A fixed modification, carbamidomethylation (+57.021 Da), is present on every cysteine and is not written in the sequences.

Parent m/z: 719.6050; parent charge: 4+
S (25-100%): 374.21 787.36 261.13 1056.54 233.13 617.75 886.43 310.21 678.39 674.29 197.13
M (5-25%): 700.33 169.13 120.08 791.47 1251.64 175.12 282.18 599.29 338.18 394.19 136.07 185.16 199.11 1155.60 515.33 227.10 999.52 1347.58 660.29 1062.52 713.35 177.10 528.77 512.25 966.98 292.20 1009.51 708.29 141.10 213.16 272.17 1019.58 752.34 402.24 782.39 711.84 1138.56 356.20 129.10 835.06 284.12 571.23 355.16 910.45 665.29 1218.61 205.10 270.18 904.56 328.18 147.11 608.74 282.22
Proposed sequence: M(ox)LLPEGATDHYFTDLVGLVSTSHAER - 0.90
Modifications: oxidation on M1 | Elemental formula: C126H195N33O42S | Monoisotopic mass: 2874.3858 Da | Bonds covered: 11 of 25 | From protein: Dolichyl-diphosphooligosaccharide--protein glycosyltransferase subunit 1 (OST1, P41543) | Location: 293-318 | Taxon: Saccharomyces cerevisiae | Termini: one end was not made by the enzyme
Labelled peaks:
m/z 120.08: imm F
m/z 136.07: imm Y
m/z 175.12: y1
m/z 185.16: internal LV-CO
m/z 197.13: b2-CH4SO
m/z 199.11: internal PE-CO
m/z 213.16: internal LV
m/z 227.10: internal PE
m/z 233.13: a2
m/z 261.13: b2
m/z 270.18: internal LVG
m/z 284.12: internal PEG
m/z 310.21: b3-CH4SO
m/z 328.18: internal DLV
m/z 355.16: internal PEGA
m/z 356.20: b3-H2O
m/z 374.21: b3
m/z 394.19: y7++
m/z 512.25: y4
m/z 528.77: y10++
m/z 571.23: internal PEGATD
m/z 599.29: y5
m/z 700.33: y6
m/z 787.36: y7
m/z 886.43: y8
m/z 999.52: y9
m/z 1056.54: y10
m/z 1155.60: y11

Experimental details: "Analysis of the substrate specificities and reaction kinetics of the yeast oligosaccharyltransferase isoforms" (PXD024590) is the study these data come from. The sample analysed here came from Saccharomyces cerevisiae. Immunopurified OST complexes (Ost4-1D4 tag) digested by FASP with trypsin; for site occupancy, peptides deglycosylated with EndoH; C18 ZipTip desalting; nanoLC C18 on Q Exactive, HCD data-dependent MS/MS (400–2000 m/z for occupancy, 800–2000 m/z for glycoprofiling). The sample: strain: BY4742 derivative; material: purified oligosaccharyltransferase complex; genotype: OST3 complex only (ost6 deletion, OST3 overexpression, OST4-1D4 tag); extract: tryptic peptides, EndoH deglycosylated. Digestion was done with trypsin. How were the spectra acquired? On Q Exactive, using HCD.